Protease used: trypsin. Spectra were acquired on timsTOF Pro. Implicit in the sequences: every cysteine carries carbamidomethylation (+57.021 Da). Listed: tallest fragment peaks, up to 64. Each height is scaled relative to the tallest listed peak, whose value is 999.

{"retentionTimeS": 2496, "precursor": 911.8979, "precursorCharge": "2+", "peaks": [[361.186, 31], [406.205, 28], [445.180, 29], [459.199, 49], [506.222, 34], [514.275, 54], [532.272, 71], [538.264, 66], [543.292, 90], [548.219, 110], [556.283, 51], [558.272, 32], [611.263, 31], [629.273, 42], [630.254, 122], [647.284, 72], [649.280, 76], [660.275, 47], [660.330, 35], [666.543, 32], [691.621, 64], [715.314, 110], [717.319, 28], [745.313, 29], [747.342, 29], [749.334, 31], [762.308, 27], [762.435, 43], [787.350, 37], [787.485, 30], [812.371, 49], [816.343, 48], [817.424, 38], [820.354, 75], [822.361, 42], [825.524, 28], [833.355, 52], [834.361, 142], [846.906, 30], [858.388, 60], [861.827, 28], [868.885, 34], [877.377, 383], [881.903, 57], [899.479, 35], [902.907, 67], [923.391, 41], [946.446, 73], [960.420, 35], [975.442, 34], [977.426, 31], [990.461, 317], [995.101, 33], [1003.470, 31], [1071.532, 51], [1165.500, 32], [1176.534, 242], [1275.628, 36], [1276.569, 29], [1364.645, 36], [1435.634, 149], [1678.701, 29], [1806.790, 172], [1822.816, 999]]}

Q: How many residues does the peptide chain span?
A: It has 18 residues.

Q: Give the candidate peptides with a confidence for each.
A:
1. AQTSCVWLGCGAEGGAAK, 90%

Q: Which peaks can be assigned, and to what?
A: 532.272: y6, 548.219: b5, 629.273: b6-18, 630.254: b6-17, 647.284: b6, 660.330: y8, 812.371: y16^2+, 816.343: b7-17, 820.354: y9, 833.355: b7, 877.377: y10, 902.907: precursor-18^2+, 946.446: b8, 990.461: y11, 1003.470: b9, 1176.534: y12, 1275.628: y13, 1435.634: y14, 1822.816: precursor

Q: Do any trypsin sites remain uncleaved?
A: No missed sites.

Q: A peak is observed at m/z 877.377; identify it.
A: The ion observed at m/z 877.377 is y10. It represents the last 10 residues (GCGAEGGAAK), charge 1+.